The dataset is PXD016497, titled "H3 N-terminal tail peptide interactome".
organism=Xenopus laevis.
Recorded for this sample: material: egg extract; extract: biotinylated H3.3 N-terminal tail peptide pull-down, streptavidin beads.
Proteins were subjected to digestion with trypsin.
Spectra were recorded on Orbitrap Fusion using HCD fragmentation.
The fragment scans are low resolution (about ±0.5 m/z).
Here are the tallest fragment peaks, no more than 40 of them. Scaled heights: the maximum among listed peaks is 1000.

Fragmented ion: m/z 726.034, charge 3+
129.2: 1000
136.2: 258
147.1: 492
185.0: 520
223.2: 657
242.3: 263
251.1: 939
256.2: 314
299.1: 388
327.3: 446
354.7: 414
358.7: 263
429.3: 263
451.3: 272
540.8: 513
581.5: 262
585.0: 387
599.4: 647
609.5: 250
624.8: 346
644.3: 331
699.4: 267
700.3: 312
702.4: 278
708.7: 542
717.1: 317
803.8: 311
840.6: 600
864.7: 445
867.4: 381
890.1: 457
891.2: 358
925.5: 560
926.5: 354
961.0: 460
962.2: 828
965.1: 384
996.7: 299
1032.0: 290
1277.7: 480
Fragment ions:
| m/z | ion |
|---|---|
| 129.2 | y1-H2O |
| 136.2 | imm. Y |
| 147.1 | y1 |
| 185.0 | b2 |
| 256.2 | b3 |
| 327.3 | b4 |
| 840.6 | y16^2 |
| 890.1 | y17^2 |
| 925.5 | y18^2 |
| 961.0 | y19^2 |
| 996.7 | y20^2 |
| 1032.0 | y21^2 |
Best hit: (ac)-AAAAAVGGRPTYYGNEGGRAPK - 90%
Modified residues: acetylation on the N-terminus
Molecular formula: C94H146N30O30
Explained intensity: 33%
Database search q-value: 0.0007
Precursor neutral mass: 2175.080 Da
Residues the ladder does not order: G7-P21